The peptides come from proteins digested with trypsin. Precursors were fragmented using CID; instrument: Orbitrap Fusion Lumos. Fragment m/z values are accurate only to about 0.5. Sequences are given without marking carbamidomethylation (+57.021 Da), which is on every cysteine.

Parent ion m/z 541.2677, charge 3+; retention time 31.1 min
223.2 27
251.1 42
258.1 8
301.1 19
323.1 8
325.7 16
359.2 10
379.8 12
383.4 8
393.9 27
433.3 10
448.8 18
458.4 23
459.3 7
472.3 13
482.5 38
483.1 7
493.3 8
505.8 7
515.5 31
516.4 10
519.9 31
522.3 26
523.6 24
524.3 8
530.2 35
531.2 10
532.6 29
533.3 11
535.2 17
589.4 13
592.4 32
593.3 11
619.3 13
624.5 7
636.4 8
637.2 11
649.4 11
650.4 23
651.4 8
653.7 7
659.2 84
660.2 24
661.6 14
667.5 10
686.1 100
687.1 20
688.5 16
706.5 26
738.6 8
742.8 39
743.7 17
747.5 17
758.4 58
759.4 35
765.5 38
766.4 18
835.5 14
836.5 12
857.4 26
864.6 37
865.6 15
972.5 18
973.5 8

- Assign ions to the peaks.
  b2 301.1, b6²⁺ 379.8, y6²⁺ 383.4, y8²⁺ 482.5, y4 522.3, b4 530.2, b4+i 531.2, b10²⁺ 624.5, y5 650.4, y5+i 651.4, b5 659.2, b5+i 660.2, y11²⁺ 661.6, b12²⁺ 738.6, y12²⁺ 742.8, y6-H2O 747.5, b6 758.4, b6+i 759.4, y6 765.5, y6+i 766.4, b7 857.4, y7 864.6, y7+i 865.6, b8 972.5, b8+i 973.5

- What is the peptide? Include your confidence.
  HYNDEVVDKFVEK
Estimated probability: 99%

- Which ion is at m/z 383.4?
  m/z 383.4 represents y6²⁺, namely the last 6 residues (DKFVEK), charge 2+.

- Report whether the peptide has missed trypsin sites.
  1 in total, after K9.

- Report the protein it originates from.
  Oxaloacetate decarboxylase (H641_04583, U1FCV3), residues 94 to 106.

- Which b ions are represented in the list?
  b2, b4, b5, b6, b7, b8, b10 and b12.